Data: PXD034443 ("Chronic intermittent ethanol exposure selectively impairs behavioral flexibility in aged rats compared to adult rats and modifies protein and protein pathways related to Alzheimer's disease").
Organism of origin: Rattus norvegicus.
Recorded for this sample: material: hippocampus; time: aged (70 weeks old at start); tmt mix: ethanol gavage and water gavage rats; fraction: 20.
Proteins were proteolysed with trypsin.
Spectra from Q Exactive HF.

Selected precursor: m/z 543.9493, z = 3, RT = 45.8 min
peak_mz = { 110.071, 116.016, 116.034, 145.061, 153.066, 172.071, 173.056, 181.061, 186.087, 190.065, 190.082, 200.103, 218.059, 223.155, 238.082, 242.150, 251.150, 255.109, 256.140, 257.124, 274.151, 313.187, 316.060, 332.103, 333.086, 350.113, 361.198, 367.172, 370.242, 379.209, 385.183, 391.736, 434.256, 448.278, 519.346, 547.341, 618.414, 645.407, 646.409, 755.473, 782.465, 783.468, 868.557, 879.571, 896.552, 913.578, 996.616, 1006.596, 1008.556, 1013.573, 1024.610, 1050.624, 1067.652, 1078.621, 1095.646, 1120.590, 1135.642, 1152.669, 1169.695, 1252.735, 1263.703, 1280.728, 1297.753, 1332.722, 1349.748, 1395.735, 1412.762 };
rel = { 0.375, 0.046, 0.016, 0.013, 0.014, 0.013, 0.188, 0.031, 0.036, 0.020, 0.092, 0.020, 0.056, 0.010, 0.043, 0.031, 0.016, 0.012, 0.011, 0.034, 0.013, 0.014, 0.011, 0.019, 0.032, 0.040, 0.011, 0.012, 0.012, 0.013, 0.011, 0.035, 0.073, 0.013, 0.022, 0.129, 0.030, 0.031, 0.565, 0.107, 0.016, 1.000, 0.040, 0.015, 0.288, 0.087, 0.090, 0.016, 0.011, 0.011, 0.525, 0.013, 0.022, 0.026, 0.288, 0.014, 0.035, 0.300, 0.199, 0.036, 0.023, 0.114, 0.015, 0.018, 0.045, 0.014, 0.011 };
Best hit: [TMTpro]-EIVHIQAGQC[Carbamidomethyl]GN (confidence 0.50) or [TMTpro]-EIVHLQAGQC[Carbamidomethyl]GN (confidence 0.50)
Fragment matches, taking the likeliest candidate:
  110.071 immonium H
  116.034 y1-NH3
  172.071 y2-H2O
  173.056 y2-NH3
  186.087 GQ internal
  190.065 C[Carbamidomethyl]G-CO internal
  190.082 y2
  200.103 QA internal
  218.059 C[Carbamidomethyl]G internal
  223.155 HI-CO internal
  242.150 IQ internal
  251.150 HI internal
  257.124 QAG internal
  313.187 IQA internal
  332.103 y3-H2O
  333.086 y3-NH3
  350.113 y3
  379.209 HIQ internal
  385.183 QAGQ internal
  434.256 b1
  519.346 a2
  547.341 b2
  618.414 a3
  646.409 b3
  755.473 a4
  783.468 b4
  868.557 a5
  896.552 b5
  996.616 a6
  1006.596 b6-H2O
  1024.610 b6
  1067.652 a7
  1078.621 b7-NH3
  1095.646 b7
  1135.642 b8-NH3
  1152.669 b8
  1252.735 a9
  1263.703 b9-NH3
  1280.728 b9